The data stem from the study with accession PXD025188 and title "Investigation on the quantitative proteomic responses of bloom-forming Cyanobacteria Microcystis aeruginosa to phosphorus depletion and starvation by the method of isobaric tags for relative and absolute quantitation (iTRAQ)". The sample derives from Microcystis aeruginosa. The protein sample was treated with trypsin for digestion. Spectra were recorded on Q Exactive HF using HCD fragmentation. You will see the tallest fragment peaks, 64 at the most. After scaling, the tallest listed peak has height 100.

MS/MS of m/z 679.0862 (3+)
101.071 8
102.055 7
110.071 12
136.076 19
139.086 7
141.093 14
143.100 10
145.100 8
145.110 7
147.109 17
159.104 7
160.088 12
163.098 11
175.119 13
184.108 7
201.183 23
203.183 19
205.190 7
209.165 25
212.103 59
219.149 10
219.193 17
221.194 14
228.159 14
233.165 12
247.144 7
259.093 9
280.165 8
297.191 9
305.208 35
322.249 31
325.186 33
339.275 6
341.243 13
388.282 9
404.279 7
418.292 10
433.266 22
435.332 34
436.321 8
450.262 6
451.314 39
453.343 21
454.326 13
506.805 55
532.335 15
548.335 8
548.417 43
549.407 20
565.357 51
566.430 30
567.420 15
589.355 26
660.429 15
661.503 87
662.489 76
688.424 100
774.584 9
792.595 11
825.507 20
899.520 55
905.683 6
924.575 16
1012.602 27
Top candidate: [iTRAQ8plex]-QVGVPNLVVFLNK[iTRAQ8plex]
Confidence: 99%
PTMs: an iTRAQ 8-plex tag on the N-terminus and an iTRAQ 8-plex tag on K13 | Chemical formula: C81[13C]14H159N23[15N]2O23 | Calculated mass: 2034.2451 Da | Share of listed intensity explained: 35% | From protein: Elongation factor Tu (tuf, B0JSE0) | Location: 125-137 | Precursor neutral mass: 2034.237 Da | Order taken from the database: P5-N6, F10-L11
Peak labels: 451.31: y1; 565.36: y2; 825.51: y4; 924.58: y5; 433.27: b1; 532.34: b2; 589.36: b3; 688.42: b4; 899.52: b6; 1012.60: b7; 548.34: y2-17; 660.43: y3-18; 325.19: internal-PNL; 101.07: Imm-Q; 305.21: whole tag